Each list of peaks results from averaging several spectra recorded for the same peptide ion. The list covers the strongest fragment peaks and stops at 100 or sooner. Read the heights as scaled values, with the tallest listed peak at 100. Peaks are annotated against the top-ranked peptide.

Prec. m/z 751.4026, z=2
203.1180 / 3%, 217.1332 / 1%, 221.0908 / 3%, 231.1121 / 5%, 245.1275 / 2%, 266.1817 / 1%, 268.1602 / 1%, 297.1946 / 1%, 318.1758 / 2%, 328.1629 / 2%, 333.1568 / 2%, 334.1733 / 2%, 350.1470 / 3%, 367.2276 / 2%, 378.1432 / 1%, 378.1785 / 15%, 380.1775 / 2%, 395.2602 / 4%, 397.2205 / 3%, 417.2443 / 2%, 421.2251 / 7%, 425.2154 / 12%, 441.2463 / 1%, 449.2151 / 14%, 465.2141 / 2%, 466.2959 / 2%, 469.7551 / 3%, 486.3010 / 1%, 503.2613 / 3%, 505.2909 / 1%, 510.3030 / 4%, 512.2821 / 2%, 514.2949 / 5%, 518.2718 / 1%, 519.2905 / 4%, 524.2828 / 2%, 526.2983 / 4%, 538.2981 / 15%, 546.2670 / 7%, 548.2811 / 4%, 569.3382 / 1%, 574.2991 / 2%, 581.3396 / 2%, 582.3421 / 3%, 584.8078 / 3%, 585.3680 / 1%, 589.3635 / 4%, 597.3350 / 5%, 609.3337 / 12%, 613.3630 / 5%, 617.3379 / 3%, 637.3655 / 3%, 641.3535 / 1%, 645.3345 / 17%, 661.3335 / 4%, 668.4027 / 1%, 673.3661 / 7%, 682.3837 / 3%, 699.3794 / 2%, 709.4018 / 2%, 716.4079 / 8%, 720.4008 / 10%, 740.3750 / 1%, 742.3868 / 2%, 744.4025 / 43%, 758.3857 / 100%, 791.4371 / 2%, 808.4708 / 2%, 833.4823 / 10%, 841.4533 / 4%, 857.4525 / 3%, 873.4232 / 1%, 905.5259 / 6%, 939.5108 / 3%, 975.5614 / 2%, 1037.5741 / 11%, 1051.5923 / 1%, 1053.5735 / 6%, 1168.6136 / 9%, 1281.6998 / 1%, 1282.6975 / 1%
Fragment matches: 221.0908 = y2 +AM; 334.1733 = y3 +L; 465.2141 = y4 +M; 661.3335 = y6 +PV; 758.3857 = y7 +P; 857.4525 = y8 +V; 1053.5735 = y10 +PV; 231.1121 = b2 +VM; 378.1785 = b3 +F; 449.2151 = b4 +A; 546.2670 = b5 +P; 645.3345 = b6 +V; 744.4025 = b7 +V; 841.4533 = b8 +P; 1037.5741 = b10 +PV; 1168.6136 = b11 +M; 1281.6998 = b12 +L; 203.1180 = a2; 421.2251 = a4; 518.2718 = a5; 617.3379 = a6; 716.4079 = a7; 742.3868 = p-18^2+; 217.1332 = internal ML-28; 245.1275 = internal ML; 268.1602 = internal APV; 328.1629 = internal PVM; 350.1470 = internal MFA; 367.2276 = internal APVV; 425.2154 = internal PPVM; 441.2463 = internal PVML; 512.2821 = internal PVMLA; 538.2981 = internal PPVML; 589.3635 = internal PVVPPV; 609.3337 = internal PPVMLA; 1282.6975 = b12 M+1
Matches: {"VMFAPVVPPVMLAM": "99%"}
Monoisotopic mass: 1500.7907 Da; Explained intensity: 72%; Backbone bonds with an ion: 10 of 13

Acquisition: Sample organism: Zea mays. Peptides were fragmented with CID.